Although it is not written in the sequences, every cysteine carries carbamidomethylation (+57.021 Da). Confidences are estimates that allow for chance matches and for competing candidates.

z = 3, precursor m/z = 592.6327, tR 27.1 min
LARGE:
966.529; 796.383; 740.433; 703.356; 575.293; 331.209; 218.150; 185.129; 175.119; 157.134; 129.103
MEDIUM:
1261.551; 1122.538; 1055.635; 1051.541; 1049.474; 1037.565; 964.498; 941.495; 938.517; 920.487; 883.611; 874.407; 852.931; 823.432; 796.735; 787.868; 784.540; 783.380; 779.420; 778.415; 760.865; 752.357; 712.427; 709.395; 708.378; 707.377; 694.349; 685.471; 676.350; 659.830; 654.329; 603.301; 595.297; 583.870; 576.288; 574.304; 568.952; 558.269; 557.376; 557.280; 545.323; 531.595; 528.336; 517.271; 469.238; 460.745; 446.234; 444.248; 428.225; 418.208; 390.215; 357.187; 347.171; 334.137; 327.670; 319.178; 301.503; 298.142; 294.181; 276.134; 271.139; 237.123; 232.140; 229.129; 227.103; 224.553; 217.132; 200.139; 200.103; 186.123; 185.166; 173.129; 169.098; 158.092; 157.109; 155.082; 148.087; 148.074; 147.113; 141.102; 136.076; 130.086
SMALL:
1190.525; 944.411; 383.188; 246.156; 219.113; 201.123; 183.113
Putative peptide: ALADSLRHEEHAN(deam)GVR
P(correct): 0.99
Modified residues: deamidation on N13
Elemental formula: C73H118N26O26
Calculated monoisotopic mass: 1774.8711 Da
Matched intensity: 41%
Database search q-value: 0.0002
Residues whose order the peaks leave open: H8-E9, G14-V15
Ions assigned: 175.12 is y1; 331.21 is y3; 446.23 is y4; 517.27 is y5; 654.33 is y6; 327.67 is y6^2; 783.38 is y7; 1049.47 is y9; 603.30 is y10^2; 659.83 is y11^2; 703.36 is y12^2; 760.87 is y13^2; 796.38 is y14^2; 852.93 is y15^2; 568.95 is y15^3; 185.13 is b2; 1122.54 is b10; 157.11 is y1-H2O; 158.09 is y1-NH3; 428.23 is y4-H2O; 383.19 is y7-H2O^2; 694.35 is y12-H2O^2; 752.36 is y13-NH3^2; 787.87 is y14-NH3^2; 709.40 is b7-H2O; 157.13 is a2

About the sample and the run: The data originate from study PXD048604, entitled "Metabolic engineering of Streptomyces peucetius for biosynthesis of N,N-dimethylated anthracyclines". The sample under study is from Streptomyces peucetius subsp. caesius. The proteins had been digested by trypsin. Precursors were fragmented using HCD; instrument: Q Exactive HF.